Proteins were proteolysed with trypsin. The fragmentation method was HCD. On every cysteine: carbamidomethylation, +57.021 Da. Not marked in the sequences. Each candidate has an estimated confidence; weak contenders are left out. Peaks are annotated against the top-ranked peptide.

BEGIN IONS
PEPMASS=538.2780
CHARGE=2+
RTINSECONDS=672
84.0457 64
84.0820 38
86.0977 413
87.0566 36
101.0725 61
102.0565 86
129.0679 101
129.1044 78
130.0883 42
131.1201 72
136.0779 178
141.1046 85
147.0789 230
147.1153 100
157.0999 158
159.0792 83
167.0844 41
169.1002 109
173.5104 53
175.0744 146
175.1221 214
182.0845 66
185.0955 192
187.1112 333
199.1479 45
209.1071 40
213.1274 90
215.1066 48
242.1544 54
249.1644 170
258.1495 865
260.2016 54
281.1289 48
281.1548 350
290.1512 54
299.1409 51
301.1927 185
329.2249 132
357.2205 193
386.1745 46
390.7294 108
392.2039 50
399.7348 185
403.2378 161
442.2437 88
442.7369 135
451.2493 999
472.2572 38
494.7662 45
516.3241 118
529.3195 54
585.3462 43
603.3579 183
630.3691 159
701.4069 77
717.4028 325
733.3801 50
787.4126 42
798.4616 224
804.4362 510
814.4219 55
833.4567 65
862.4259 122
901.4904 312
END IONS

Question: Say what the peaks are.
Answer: 175.12 [y1]; 290.15 [y2]; 403.24 [y3]; 516.32 [y4]; 603.36 [y5]; 717.40 [y6]; 804.44 [y7]; 901.49 [y8]; 451.25 [y8++]; 494.77 [y9++]; 175.07 [b2]; 585.35 [y5-H2O]; 787.41 [y7-NH3]; 442.24 [y8-H2O++]; 442.74 [y8-NH3++]; 147.08 [a2]; 157.10 [int(SP-CO)]; 167.08 [int(SP-H2O)]; 185.10 [int(SP)]; 281.13 [int(PSN-H2O)]; 299.14 [int(PSN)]; 386.17 [int(SPSN)]; 86.10 [imm L/I]; 87.06 [imm N]

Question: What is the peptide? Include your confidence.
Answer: SSPSNSILDR
Reliability: almost certain, 99%

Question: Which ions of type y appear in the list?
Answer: y1, y2, y3, y4, y5, y6, y7, y8 and y9.

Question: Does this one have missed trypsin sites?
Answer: No, none.

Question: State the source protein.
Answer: Multifunctional tryptophan biosynthesis protein (TRP3, P00937), residues 210 to 219.